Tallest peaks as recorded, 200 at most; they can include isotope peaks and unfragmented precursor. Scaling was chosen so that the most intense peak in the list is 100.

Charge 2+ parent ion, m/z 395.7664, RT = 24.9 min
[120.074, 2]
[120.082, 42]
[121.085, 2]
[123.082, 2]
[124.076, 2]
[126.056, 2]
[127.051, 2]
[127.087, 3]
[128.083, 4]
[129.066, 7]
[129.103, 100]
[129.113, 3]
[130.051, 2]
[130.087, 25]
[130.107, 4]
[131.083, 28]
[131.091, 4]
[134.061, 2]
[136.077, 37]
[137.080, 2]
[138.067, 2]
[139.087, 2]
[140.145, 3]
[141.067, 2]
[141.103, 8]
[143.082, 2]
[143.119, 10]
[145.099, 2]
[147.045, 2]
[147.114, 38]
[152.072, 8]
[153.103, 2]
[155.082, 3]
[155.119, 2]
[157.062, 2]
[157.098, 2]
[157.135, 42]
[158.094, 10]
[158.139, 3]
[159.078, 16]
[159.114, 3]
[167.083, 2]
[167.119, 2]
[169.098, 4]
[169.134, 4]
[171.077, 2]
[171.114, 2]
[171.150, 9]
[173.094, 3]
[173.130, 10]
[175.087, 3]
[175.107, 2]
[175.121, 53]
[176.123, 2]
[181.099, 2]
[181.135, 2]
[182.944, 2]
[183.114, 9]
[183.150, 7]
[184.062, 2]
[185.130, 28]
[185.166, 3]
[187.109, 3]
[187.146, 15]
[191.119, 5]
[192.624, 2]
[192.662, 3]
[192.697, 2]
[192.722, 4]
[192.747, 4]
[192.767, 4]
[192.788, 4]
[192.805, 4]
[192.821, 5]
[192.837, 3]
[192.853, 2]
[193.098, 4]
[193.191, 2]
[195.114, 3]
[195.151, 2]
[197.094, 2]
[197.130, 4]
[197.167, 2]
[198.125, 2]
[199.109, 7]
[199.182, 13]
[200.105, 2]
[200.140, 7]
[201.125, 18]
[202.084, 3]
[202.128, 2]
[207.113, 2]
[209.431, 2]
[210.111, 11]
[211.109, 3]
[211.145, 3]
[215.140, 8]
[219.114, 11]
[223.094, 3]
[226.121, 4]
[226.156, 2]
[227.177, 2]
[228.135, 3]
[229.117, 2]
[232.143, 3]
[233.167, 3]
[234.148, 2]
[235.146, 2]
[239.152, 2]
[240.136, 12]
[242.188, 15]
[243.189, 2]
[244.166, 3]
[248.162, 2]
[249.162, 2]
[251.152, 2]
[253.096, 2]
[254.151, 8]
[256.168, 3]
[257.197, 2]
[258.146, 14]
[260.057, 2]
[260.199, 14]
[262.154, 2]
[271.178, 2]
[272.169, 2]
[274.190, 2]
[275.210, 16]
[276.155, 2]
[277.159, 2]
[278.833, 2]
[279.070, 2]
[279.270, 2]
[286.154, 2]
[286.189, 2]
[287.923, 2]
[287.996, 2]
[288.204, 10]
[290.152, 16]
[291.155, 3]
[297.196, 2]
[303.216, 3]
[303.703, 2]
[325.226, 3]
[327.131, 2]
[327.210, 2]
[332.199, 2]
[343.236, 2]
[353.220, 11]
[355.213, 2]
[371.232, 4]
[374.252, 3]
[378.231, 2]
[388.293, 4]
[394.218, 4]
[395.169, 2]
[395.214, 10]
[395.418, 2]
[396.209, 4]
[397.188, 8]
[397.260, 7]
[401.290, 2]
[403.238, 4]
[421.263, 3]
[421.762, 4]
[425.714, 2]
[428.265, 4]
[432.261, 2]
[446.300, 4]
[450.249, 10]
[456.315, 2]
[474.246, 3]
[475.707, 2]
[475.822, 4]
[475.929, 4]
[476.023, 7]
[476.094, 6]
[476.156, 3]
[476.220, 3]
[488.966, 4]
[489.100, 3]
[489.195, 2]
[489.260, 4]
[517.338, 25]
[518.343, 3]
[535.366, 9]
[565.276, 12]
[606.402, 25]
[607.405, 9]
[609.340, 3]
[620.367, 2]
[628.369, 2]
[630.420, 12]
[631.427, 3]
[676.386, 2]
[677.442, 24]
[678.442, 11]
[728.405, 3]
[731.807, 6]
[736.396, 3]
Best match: LAAFLKK
Probability correct: 99%
Modified residues: none
Chemical formula: C39H67N9O8
Monoisotopic mass: 789.5113 Da
Backbone bonds with an ion: 6 of 6
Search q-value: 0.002
Protein: Small ribosomal subunit protein eS19 (RPS19, P39019)
Protein positions: 18-24
Stretches of unproven order: none
Ions assigned: 147.114 [y1], 275.210 [y2], 388.293 [y3], 535.366 [y4], 606.402 [y5], 303.703 [y5++], 677.442 [y6], 185.130 [b2], 256.168 [b3], 403.238 [b4], 129.103 [y1-H2O], 130.087 [y1-NH3], 257.197 [y2-H2O], 167.119 [b2-H2O], 157.135 [a2], 290.152 [int(AAF)], 332.199 [int(AFL)], 120.082 [immonium F], 121.085 [immonium F isotope], 131.091 [y1-NH3 isotope], 158.139 [a2 isotope], 291.155 [int(AAF) isotope], 607.405 [y5 isotope], 678.442 [y6 isotope]

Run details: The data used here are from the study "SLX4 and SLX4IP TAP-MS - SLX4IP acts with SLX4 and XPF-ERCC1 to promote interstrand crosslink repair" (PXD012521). Sample from Homo sapiens. Sample conditions: strain: HEK293T; material: cells; genotype: stable expression of C-terminal SFB-tagged SLX4IP; treatment: untreated; extract: tandem affinity purification (streptavidin and S-protein beads). Peptides were generated by digestion with trypsin. Mass spectrometer Q Exactive, fragmentation HCD.